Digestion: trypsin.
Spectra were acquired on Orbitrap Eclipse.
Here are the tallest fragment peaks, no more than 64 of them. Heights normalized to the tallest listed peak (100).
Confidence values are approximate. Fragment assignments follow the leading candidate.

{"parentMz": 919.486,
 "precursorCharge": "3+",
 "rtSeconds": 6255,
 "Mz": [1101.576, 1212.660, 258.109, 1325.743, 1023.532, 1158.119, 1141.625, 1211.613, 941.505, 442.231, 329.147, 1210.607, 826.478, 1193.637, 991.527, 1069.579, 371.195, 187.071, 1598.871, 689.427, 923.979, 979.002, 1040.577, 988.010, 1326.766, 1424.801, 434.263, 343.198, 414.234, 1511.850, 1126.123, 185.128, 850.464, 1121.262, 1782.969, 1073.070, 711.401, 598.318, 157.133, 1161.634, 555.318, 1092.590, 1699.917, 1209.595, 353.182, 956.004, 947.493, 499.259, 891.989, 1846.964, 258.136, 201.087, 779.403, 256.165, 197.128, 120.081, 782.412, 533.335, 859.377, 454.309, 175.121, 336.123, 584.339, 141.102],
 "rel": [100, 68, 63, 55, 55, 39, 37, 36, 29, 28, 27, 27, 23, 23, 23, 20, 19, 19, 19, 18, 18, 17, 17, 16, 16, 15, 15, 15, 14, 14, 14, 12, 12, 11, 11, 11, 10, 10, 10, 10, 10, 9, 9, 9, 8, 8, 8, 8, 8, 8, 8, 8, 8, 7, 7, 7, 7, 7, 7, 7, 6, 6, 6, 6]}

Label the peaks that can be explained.
157.133 internal AI-CO; 185.128 internal AI; 187.071 b2; 201.087 internal EA; 256.165 internal AIA; 258.109 b3; 336.123 internal M(ox)TS; 343.198 a4; 353.182 b4-H2O; 371.195 b4; 414.234 a5; 434.263 y4; 442.231 b5; 533.335 y5; 555.318 b6; 598.318 y12-NH3++; 689.427 y7; 711.401 b8; 826.478 y8; 850.464 y17++; 891.989 y18-CH4SO++; 923.979 y18++; 941.505 y9; 979.002 y19-H2O++; 988.010 y19++; 991.527 y20-CH4SO++; 1023.532 y20++; 1040.577 y10; 1069.579 y22-CH4SO++; 1073.070 y21++; 1101.576 y22++; 1126.123 y23-CH4SO++; 1141.625 y11; 1158.119 y23++; 1161.634 y24-CH4SO++; 1193.637 y24++; 1212.660 y12; 1325.743 y13; 1424.801 y14; 1511.850 y15; 1598.871 y16; 1699.917 y17; 1782.969 y18-CH4SO; 1846.964 y18

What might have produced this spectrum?
GEAIALGVAQM(ox)TSSVIATVDHGVVSTVK (secure, 99%)

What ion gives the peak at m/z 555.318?
Identity of m/z 555.318: b6 - the first 6 residues (GEAIAL), charge 1+.

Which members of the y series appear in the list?
y4, y5, y7, y8, y9, y10, y11, y12, y13, y14, y15, y16, y17, y18, y19, y20, y21, y22, y23 and y24.